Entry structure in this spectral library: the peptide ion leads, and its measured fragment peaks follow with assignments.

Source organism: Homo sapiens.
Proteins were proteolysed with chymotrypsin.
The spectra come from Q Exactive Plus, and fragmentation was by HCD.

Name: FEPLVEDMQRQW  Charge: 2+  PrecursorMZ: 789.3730
<pre>
1301.6323; 59.42 "y10"
1279.7023; 4.92
1204.5796; 24.18 "y9"
1097.5399; 5.67
1091.4934; 91.65 "y8"
1029.5962; 8.87
1019.4982; 9.94
992.4255; 97.12 "y7"
978.5074; 5.94
975.4014; 7.75 "y7-NH3"
974.4167; 5.82 "y7-H2O"
969.4872; 6.37
950.0245; 5.21
887.4048; 5.65
863.3809; 45.65 "y6"
849.4102; 7.03
748.3555; 33.30 "y5"
651.3195; 74.46 "y10++"
642.8066; 13.40 "y10-NH3++"
640.3602; 12.10
617.3174; 15.77 "y4"
586.3216; 5.54 "b5"
554.2819; 13.79 "internal PLVED"
549.2723; 17.24
535.2788; 7.70
489.2570; 18.36 "y3"
487.2570; 8.20 "b4"
439.2553; 15.23 "internal EPLV"
393.2503; 5.87
374.1724; 11.47 "b3"
310.2119; 32.20 "internal PLV"
294.1816; 4.97
277.1184; 41.92 "b2"
249.1237; 57.76 "a2"
240.1346; 9.06
239.1506; 5.38
229.1550; 23.34
229.1198; 8.52 "internal VE"
228.1340; 6.37
215.1394; 5.07
211.1441; 100.00 "internal PL"
210.0255; 19.12
205.0977; 10.06 "y1"
201.1238; 11.68 "internal VE-CO"
200.1394; 6.95
197.1288; 5.86
188.0704; 14.27
186.0906; 7.63
185.1652; 9.97
183.1493; 94.34 "internal PL-CO"
182.0811; 10.45
173.1288; 11.74
166.0863; 15.20
159.0913; 19.86 "Imm-W"
136.0757; 20.21
132.1023; 8.81
129.1024; 52.00
121.2786; 5.32
120.0811; 74.41 "Imm-F"
110.2708; 5.18
110.0717; 12.79
104.0531; 6.91 "Imm-M"
102.0553; 10.94 "Imm-E"
101.0715; 10.73 "Imm-Q"
</pre>
Probability: 99%